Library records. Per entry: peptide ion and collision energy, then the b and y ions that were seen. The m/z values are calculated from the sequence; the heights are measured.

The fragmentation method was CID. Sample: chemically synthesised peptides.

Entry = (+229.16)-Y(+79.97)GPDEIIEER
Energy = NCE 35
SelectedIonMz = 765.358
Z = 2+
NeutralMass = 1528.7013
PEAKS
	304.162 | 39 y2
	433.204 | 14 y3
	473.200 | 14 b1
	529.262 | 3 y9++
	530.221 | 6 b2
	546.288 | 15 y4
	627.274 | 1 b3
	659.372 | 25 y5
	742.301 | 100 b4
	788.415 | 78 y6
	871.344 | 29 b5
	903.442 | 1 y7
	984.428 | 32 b6
	1000.495 | 10 y8
	1057.516 | 19 y9
	1097.512 | 31 b7
	1226.554 | 48 b8
	1355.597 | 22 b9

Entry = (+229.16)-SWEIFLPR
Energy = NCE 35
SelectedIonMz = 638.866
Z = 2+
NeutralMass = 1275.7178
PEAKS
	272.172 | 22 y2
	317.202 | 22 b1
	385.256 | 14 y3
	480.769 | 2 y7++
	503.282 | 32 b2
	532.324 | 24 y4
	632.324 | 67 b3
	645.408 | 83 y5
	745.408 | 59 b4
	774.451 | 22 y6
	892.477 | 95 b5
	960.530 | 39 y7
	1005.561 | 100 b6
	1102.613 | 10 b7

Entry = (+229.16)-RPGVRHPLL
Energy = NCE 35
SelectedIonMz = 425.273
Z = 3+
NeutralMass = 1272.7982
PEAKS
	193.639 | 18 b1++
	245.186 | 9 y2
	342.239 | 55 y3
	386.271 | 27 b1
	396.248 | 27 y7++
	398.261 | 82 b5++
	444.774 | 100 y8++
	466.791 | 64 b6++
	515.317 | 18 b7++
	571.859 | 45 b8++
	888.541 | 9 y8

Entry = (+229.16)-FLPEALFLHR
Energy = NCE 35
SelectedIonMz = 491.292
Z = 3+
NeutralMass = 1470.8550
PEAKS
	175.119 | 7 y1
	213.135 | 2 y3++
	286.669 | 21 y4++
	312.178 | 22 y2
	343.211 | 21 y5++
	377.239 | 31 b1
	378.729 | 29 y6++
	425.262 | 57 y3
	572.330 | 100 y4
	649.379 | 8 b9++
	685.414 | 23 y5
	716.418 | 46 b4
	756.452 | 13 y6
	787.455 | 67 b5
	885.494 | 2 y7
	900.539 | 23 b6
	1047.608 | 3 b7
	1160.692 | 2 b8

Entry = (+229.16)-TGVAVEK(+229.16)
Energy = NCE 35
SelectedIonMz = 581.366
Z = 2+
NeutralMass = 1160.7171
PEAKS
	331.218 | 29 b1
	376.276 | 89 y1
	387.750 | 3 y5++
	388.239 | 32 b2
	416.260 | 5 y6++
	487.308 | 86 b3
	505.318 | 67 y2
	558.345 | 81 b4
	604.387 | 48 y3
	657.413 | 43 b5
	675.424 | 100 y4
	774.492 | 19 y5
	786.456 | 57 b6
	831.514 | 57 y6

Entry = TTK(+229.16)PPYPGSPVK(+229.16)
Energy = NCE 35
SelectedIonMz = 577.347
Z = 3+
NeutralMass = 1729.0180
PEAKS
	286.702 | 13 y3++
	329.210 | 2 b4++
	330.218 | 8 y4++
	358.729 | 2 y5++
	376.276 | 20 y1
	377.737 | 5 b5++
	407.255 | 100 y6++
	459.268 | 100 b6++
	475.344 | 8 y2
	488.787 | 2 y7++
	507.795 | 15 b7++
	536.305 | 13 b8++
	537.313 | 3 y8++
	560.361 | 28 b3
	572.397 | 39 y3
	585.840 | 43 y9++
	628.348 | 6 b10++
	657.413 | 5 b4
	659.429 | 11 y4
	677.882 | 5 b11++
	716.450 | 9 y5
	764.469 | 5 y10++
	813.503 | 63 y6
	814.992 | 13 y11++
	917.529 | 62 b6
	1071.604 | 1 b8
	1073.619 | 1 y8
	1158.636 | 4 b9

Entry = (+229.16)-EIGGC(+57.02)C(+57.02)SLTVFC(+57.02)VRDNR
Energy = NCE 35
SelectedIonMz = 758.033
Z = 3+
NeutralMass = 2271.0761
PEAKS
	289.162 | 13 y2
	359.213 | 3 b1
	472.297 | 3 b2
	529.318 | 2 b3
	586.340 | 3 b4
	640.332 | 3 y10++
	746.370 | 5 b5
	900.901 | 4 y15++
	906.401 | 3 b6
	934.955 | 4 b14++
	957.443 | 7 y16++
	966.457 | 1 y7
	992.468 | 100 b15++
	993.433 | 20 b7
	1049.490 | 7 b16++
	1106.517 | 2 b8

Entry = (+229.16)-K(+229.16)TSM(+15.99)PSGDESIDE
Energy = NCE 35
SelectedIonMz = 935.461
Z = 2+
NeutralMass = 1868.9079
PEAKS
	553.818 | 2 b6++
	582.328 | 2 b7++
	587.428 | 8 b1
	592.246 | 3 y5
	639.842 | 46 b8++
	688.476 | 4 b2
	704.363 | 19 b9++
	707.273 | 11 y6
	747.879 | 20 b10++
	775.508 | 7 b3
	804.421 | 21 b11++
	861.935 | 100 b12++
	922.543 | 10 b4
	948.379 | 11 y9
	1095.415 | 1 y10
	1106.628 | 2 b6
	1278.676 | 3 b8
	1283.494 | 1 y12
	1407.719 | 1 b9

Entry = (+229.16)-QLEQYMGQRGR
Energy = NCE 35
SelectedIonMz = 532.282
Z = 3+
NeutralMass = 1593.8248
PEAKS
	175.119 | 3 y1
	194.624 | 3 y3++
	232.140 | 7 y2
	287.164 | 3 y5++
	352.685 | 7 y6++
	358.229 | 20 b1
	434.216 | 7 y7++
	471.313 | 37 b2
	498.246 | 100 y8++
	516.300 | 3 y4
	562.767 | 5 y9++
	573.322 | 10 y5
	600.355 | 71 b3
	619.309 | 29 y10++
	682.353 | 12 b9++
	704.362 | 12 y6
	710.864 | 51 b10++
	728.414 | 63 b4
	891.477 | 25 b5
	1022.518 | 2 b6

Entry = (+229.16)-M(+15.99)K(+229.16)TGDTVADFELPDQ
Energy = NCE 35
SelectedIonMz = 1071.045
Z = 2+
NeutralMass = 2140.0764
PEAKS
	359.156 | 11 y3
	472.240 | 10 y4
	601.283 | 2 y5
	604.341 | 2 b7++
	639.860 | 2 b8++
	697.374 | 29 b9++
	734.464 | 1 b2
	748.351 | 5 y6
	770.908 | 6 b10++
	835.511 | 77 b3
	892.533 | 100 b4
	934.415 | 2 y8
	940.497 | 4 b13++
	998.011 | 42 b14++
	1007.560 | 23 b5
	1134.531 | 2 y10
	1207.676 | 5 b7
	1278.713 | 6 b8
	1393.740 | 14 b9
	1540.808 | 3 b10
	1669.851 | 7 b11
	1764.885 | 2 y14
	1782.935 | 16 b12

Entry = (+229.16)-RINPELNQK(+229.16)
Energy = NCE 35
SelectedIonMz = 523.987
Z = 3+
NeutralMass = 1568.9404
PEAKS
	193.639 | 3 b1++
	250.181 | 2 b2++
	252.671 | 2 y2++
	307.203 | 25 b3++
	309.692 | 4 y3++
	355.729 | 12 b4++
	366.234 | 2 y4++
	376.276 | 98 y1
	386.271 | 8 b1
	420.250 | 100 b5++
	430.756 | 43 y5++
	476.793 | 44 b6++
	479.282 | 16 y6++
	499.355 | 10 b2
	504.334 | 58 y2
	533.814 | 37 b7++
	536.303 | 5 y7++
	592.845 | 1 y8++
	597.843 | 34 b8++
	613.398 | 16 b3
	618.377 | 65 y3
	710.451 | 2 b4
	731.461 | 41 y4
	839.494 | 15 b5
	860.504 | 5 y5
	952.578 | 6 b6
	957.557 | 8 y6
	1066.621 | 3 b7
	1071.600 | 1 y7
	1184.684 | 1 y8